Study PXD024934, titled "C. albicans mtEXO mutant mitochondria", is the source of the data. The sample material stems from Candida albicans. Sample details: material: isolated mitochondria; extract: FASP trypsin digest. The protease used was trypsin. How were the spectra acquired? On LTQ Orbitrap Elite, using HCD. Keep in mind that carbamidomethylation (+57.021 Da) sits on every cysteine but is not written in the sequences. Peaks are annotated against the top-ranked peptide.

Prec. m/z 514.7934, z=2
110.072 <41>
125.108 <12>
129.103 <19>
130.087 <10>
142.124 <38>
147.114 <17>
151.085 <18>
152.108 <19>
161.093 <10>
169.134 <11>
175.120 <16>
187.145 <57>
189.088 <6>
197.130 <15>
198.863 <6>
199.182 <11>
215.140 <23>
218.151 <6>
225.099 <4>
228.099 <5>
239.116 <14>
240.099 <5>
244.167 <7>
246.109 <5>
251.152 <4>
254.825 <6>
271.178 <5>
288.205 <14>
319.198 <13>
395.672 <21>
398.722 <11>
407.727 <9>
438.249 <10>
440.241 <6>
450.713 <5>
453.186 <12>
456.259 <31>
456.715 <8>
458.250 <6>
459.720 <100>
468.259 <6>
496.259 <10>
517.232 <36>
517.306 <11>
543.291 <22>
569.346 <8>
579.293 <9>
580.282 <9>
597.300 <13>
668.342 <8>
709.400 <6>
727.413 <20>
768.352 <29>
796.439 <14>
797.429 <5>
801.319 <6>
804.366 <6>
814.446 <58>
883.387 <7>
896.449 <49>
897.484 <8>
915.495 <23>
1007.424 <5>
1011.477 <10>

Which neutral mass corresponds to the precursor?
Result 1027.572 Da; calc: (m/z − 1.00728) × 2.

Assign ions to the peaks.
147.114: y1
218.151: y2
319.198: y3
456.259: y4
569.346: y5
727.413: y7
814.446: y8
407.727: y8++
915.495: y9
458.250: y9++
215.140: b2
129.103: y1-H2O
130.087: y1-NH3
438.249: y4-H2O
709.400: y7-H2O
796.439: y8-H2O
398.722: y8-H2O++
897.484: y9-H2O
197.130: b2-H2O
187.145: a2
228.099: internal TSG-H2O
246.109: internal TSG
110.072: imm H

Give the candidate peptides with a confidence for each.
LTSGTIHTAK [confident]

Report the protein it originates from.
Pyridine nucleotide-disulfide oxidoreductase family protein (FOB64_005381, A0A8H6BWL4), residues 74 to 83 (shared; other genes: 1).

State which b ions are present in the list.
b2.